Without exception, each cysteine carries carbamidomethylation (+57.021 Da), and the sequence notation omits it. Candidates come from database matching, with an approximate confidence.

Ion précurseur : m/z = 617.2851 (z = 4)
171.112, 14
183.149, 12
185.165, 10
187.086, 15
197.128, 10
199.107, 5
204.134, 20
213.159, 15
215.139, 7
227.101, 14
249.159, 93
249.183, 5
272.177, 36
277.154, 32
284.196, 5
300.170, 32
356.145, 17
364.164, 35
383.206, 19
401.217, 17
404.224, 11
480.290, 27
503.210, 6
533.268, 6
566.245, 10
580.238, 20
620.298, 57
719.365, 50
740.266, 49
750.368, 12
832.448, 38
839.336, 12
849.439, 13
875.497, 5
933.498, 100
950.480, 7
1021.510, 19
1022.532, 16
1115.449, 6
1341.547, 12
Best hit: YLVALGHAYHPEEFVCSQ(deam)CGK, probability 90%
Modified residues: deamidation on Q18
Chemical formula: C110H160N28O33S2
Calculated mass: 2465.1144 Da
Mass error: -1.3 ppm
Share of listed intensity explained: 35%
Source protein: PDZ and LIM domain protein 7 (PDLIM7, Q9NR12)
Protein's organism: Homo sapiens
Stretches of unproven order: Y1-L2, V3-H10, P11-E12, E13-F14, S17-Q18, G20-K21
Assigned peaks: y2 204.134, a2 249.159, b2 277.154, internal LVA 284.196, internal PEE 356.145, y3 364.164, internal PEEF 503.210, y5 580.238, y6 740.266, y7 839.336, y9 1115.449, y11 1341.547

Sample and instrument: Material from Homo sapiens was analysed. The sample: material: ectopic endometriotic stromal cells; method: SILAC spike-in standard, Q Exactive LC-MS/MS. Digest: trypsin. For these spectra the fragmentation method was HCD.